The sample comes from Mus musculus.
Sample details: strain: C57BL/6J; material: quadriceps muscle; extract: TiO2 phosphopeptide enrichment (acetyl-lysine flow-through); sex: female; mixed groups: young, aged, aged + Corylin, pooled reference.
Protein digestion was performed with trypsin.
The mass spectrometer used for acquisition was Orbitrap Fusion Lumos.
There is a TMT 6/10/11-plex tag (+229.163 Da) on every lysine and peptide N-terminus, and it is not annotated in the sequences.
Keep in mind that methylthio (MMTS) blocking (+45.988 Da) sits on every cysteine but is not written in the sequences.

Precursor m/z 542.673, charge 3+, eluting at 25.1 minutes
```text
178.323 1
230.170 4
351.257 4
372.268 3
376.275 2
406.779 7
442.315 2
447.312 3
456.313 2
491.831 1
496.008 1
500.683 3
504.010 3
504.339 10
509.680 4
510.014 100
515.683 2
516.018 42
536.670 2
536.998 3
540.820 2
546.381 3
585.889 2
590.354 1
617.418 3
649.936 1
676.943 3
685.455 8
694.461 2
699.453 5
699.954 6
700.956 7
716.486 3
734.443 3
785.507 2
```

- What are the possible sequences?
  1. KRS(+79.97)VAVAK 0.99

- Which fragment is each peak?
  510.014 (p-H3PO4^3), 406.779 (b3-H3PO4^2), 699.453 (y5-NH3), 230.170 (whole tag), 447.312 (y2), 716.486 (y5), 617.418 (y4), 372.268 (b2^2), 536.998 (p-NH3^3), 546.381 (y3), 785.507 (y6-H3PO4), 456.313 (b4-H3PO4^2), 536.670 (p-H2O^3), 376.275 (y1), 540.820 (b5^2), 590.354 (b6^2), 491.831 (b5-H3PO4^2)

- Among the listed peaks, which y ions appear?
  y1, y2, y3, y4 and y5.